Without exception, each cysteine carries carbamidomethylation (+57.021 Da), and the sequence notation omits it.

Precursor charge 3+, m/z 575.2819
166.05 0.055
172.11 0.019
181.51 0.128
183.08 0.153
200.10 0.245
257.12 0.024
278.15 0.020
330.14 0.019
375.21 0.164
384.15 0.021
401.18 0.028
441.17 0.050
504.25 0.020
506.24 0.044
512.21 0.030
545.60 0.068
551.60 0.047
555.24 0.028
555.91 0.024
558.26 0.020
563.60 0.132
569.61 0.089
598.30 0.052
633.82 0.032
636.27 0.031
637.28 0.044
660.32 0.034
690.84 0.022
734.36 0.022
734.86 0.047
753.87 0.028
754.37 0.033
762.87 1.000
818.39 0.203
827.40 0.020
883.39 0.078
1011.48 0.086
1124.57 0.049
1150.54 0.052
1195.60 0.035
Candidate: AQGSNAAIKESYEPMK (0.99)
Mods: none | Formula: C73H118N20O26S | Calculated monoisotopic mass: 1722.8247 Da | Intensity explained: 78% | Bonds covered: 12 of 15 | Protein match: threonine synthase (CHLRE_10g451900v5, A8HZZ1) | Organism: Chlamydomonas reinhardtii
Interpreted peaks: 762.87 y_14++ | 200.10 b_2 | 818.39 y_15-NH3++ | 375.21 y_3 | 183.08 b_2-NH3 | 569.61 precursor-NH3+++ | 1011.48 y_8 | 883.39 y_7 | 598.30 y_10++ | 441.17 b_5-NH3 | 1124.57 y_9 | 551.60 y_15+++ | 506.24 y_8++ | 1195.60 y_10 | 754.37 y_14-H2O++ isotope | 633.82 y_11++ | 512.21 b_6-NH3 | 753.87 y_14-H2O++ | 257.12 b_3 | 690.84 y_12++ | 734.36 y_13++ | 278.15 y_2 | 504.25 y_4 | 172.11 a_2 | 330.14 int GSNA

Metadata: Sample from Chlamydomonas reinhardtii. Sample details: strain: CC-4422 (dhc1b-3, mt+); genotype: dhc1b-3 temperature-sensitive dynein-2 heavy chain mutant; material: cilia; treatment: 34 °C for 10 hours, in situ DSSO cross-linking; medium: Tris-acetate-phosphate (TAP); extract: DSSO cross-linked peptides, size exclusion chromatography fraction; fraction: SEC B12. The protein sample was treated with trypsin for digestion. Mass spectrometer used: Orbitrap Eclipse.